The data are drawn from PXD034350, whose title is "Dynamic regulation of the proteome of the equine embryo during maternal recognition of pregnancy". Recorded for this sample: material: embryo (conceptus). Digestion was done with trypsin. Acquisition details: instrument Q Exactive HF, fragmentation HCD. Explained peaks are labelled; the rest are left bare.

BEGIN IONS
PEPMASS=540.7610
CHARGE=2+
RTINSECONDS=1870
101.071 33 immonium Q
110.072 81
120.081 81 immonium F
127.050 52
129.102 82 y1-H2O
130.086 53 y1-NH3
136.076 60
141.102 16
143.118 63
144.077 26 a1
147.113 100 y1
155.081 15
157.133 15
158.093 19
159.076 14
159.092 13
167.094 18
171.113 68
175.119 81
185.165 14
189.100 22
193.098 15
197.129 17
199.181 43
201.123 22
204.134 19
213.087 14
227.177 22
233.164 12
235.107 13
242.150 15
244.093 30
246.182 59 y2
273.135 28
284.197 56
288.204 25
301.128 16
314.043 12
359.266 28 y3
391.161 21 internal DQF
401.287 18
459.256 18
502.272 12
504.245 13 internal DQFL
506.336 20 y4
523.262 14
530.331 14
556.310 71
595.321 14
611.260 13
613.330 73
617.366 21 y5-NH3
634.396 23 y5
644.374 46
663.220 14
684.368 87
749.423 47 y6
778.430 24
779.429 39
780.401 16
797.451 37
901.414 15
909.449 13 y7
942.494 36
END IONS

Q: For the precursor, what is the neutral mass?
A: In daltons, 1079.507, from (m/z − 1.00728) × 2.

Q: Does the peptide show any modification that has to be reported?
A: Yes (carbamidomethylation on the N-terminus and carbamidomethylation on C2).

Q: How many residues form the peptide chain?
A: Residue count: 8.

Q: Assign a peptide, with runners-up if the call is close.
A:
* (cam)-NC(cam)DQFLVK	90%

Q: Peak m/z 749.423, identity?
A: The signal at m/z 749.423 is annotated y6: the last 6 residues (DQFLVK), charge 1+.

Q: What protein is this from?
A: Cytoplasmic aconitate hydratase (ACO1, A0A9L0STE1), residues 166 to 173.

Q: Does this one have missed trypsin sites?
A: Missed cleavages: none.